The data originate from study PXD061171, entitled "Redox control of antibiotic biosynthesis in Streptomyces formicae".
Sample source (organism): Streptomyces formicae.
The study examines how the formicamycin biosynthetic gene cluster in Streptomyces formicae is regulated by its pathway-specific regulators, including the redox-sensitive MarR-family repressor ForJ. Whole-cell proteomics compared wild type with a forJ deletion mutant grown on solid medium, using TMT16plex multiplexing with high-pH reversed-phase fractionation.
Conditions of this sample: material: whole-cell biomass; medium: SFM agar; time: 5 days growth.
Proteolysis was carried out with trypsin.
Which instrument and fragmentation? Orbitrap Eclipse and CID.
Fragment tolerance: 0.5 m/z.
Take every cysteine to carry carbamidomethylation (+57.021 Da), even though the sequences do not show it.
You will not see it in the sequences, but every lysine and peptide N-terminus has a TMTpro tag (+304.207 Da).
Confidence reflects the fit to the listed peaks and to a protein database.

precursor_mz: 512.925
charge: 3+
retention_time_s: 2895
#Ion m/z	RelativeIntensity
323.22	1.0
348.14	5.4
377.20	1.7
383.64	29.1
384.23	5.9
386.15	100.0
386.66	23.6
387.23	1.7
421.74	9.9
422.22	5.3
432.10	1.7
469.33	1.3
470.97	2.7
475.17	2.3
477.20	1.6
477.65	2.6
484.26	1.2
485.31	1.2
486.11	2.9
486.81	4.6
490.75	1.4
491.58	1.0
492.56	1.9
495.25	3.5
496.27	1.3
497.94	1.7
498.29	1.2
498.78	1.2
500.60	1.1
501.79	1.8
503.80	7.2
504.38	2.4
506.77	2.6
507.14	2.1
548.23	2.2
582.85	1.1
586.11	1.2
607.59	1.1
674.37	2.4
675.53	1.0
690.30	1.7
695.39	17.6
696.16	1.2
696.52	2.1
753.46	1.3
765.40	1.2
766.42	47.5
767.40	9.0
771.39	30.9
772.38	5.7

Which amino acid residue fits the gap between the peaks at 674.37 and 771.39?
That is a gap of 97.02, so it matches proline (P) (residue mass 97.05).

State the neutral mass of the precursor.
A neutral mass of 1535.753 Da follows from (m/z − 1.00728) × 3.

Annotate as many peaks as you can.
b5^2	383.64
y7^2	386.15
y8^2	421.74
y9^2	495.25
b3	548.23
y6	674.37
y6 iso1	675.53
b4	695.39
b5	766.42
b5 iso1	767.40
y7	771.39
y7 iso1	772.38

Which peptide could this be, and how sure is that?
EGGFAPDGETPR
Estimated confidence: 0.99

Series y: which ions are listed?
y6, y7, y8 and y9.